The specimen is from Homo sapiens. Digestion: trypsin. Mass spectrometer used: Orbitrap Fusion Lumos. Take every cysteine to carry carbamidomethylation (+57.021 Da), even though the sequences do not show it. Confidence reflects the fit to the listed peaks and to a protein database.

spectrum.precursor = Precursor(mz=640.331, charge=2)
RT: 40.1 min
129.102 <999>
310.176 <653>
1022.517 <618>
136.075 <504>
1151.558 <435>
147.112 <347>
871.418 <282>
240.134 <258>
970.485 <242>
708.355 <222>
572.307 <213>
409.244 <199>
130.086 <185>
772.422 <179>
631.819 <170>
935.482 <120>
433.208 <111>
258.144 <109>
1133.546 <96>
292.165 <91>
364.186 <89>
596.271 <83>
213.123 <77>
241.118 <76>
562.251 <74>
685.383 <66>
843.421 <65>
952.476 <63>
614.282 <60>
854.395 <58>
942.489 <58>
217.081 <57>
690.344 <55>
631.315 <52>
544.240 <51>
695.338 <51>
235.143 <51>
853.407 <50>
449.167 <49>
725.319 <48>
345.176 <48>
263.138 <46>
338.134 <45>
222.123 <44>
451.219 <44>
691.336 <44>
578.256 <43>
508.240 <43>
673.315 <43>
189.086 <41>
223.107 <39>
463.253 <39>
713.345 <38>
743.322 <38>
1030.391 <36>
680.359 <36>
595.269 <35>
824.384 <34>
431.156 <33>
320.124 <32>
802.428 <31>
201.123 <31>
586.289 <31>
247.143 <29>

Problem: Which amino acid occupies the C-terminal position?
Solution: K = lysine.

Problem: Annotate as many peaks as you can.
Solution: 147.11 y1 | 310.18 y2 | 409.24 y3 | 572.31 y4 | 685.38 y5 | 772.42 y6 | 935.48 y7 | 1022.52 y8 | 1151.56 y9 | 258.14 b2 | 345.18 b3 | 508.24 b4 | 595.27 b5 | 708.36 b6 | 871.42 b7 | 970.49 b8 | 1133.55 b9 | 129.10 y1-H2O | 130.09 y1-NH3 | 292.17 y2-H2O | 240.13 b2-H2O | 241.12 b2-NH3 | 690.34 b6-H2O | 853.41 b7-H2O | 854.40 b7-NH3 | 952.48 b8-H2O | 680.36 a6 | 843.42 a7 | 942.49 a8 | 631.82 precursor-NH3++ | 189.09 ES-CO internal | 201.12 SI internal | 217.08 ES internal | 235.14 YV-CO internal | 263.14 YV internal | 320.12 SYS-H2O internal | 338.13 SYS internal | 364.19 YSI internal | 451.22 SYSI internal | 463.25 SIYV internal | 136.08 Imm-Y

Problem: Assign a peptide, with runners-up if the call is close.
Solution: KESYSIYVYK, 99%

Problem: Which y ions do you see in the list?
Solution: y1, y2, y3, y4, y5, y6, y7, y8 and y9.

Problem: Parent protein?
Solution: Histone H2B type 3-B (H2BC26, Q8N257), residues 35 to 44; it is shared, with other genes numbering 6.